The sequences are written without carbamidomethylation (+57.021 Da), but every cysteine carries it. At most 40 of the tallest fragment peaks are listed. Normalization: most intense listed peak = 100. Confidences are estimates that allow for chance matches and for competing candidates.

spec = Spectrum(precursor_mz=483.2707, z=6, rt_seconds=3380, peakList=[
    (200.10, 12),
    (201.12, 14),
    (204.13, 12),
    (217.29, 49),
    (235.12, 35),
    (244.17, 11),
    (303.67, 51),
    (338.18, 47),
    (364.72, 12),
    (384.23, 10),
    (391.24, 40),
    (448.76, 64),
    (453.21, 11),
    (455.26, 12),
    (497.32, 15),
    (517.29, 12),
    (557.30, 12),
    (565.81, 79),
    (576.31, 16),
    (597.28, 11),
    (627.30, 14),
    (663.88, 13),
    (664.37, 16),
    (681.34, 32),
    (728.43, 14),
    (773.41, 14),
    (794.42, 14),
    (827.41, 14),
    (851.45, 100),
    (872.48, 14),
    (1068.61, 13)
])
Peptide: ALAAAGLEVTSIRDVTPVPHN(deam)GARPPKR
Estimated probability: 85%
Runners-up: something unlisted (prob. 15%)
Formula: C126H212N40O38
Calculated mass: 2893.5886 Da
Share of listed intensity explained: 35%
Source protein: Small ribosomal subunit protein uS11 (rpsK, P59378)
Stretches of unproven order: A1-G6, L7-T16, P17-V18, G22-R24, P25-R28
Peak labels: 200.10: int. AAG; 391.24: y7++; 448.76: y8++; 455.26: b6; 497.32: y4; 517.29: y9++; 557.30: y10-NH3++; 565.81: y10++; 663.88: y12++; 664.37: y12++ isotope

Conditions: Sample from Streptococcus mutans serotype C. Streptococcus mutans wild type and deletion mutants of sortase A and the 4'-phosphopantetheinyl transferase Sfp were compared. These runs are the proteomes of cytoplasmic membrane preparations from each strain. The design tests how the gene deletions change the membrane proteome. Sample conditions: material: cytoplasmic membrane; medium: Terleckyj defined medium; genotype: wild type. Proteolytic enzyme: trypsin. What were the spectra measured on? Q Exactive HF.